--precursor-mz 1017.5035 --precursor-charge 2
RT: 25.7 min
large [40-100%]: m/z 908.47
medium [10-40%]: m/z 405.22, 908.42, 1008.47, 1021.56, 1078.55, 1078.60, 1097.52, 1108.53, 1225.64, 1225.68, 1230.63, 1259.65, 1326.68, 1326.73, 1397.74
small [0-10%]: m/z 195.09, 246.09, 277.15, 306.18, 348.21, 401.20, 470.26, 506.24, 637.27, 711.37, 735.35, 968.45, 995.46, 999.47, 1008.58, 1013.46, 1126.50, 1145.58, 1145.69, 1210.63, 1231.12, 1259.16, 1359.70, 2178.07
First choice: YDLNMATFGIPGLSFMTR
Match confidence: 0.90
Molecular formula: C92H140N22O26S2 | Calculated monoisotopic mass: 2032.9751 Da | Precursor mass error: +8.5 ppm | Explained intensity: 44% | Cleavages seen: 6 of 17 | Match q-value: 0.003 | Neutral mass: 2032.992 Da | Order not fixed by the main ion series: Y1-M5, P11-R18
Assignments:
  637.27 b(5)
  908.47 y(8)
  1008.47 precursor-18^2+
  1013.46 b(9)
  1021.56 y(9)
  1078.55 y(10)
  1108.53 b(10)-18
  1225.64 y(11)
  1326.68 y(12)
  1397.74 y(13)

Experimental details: Proteins were cut into peptides with trypsin. Measured on Q Exactive HF.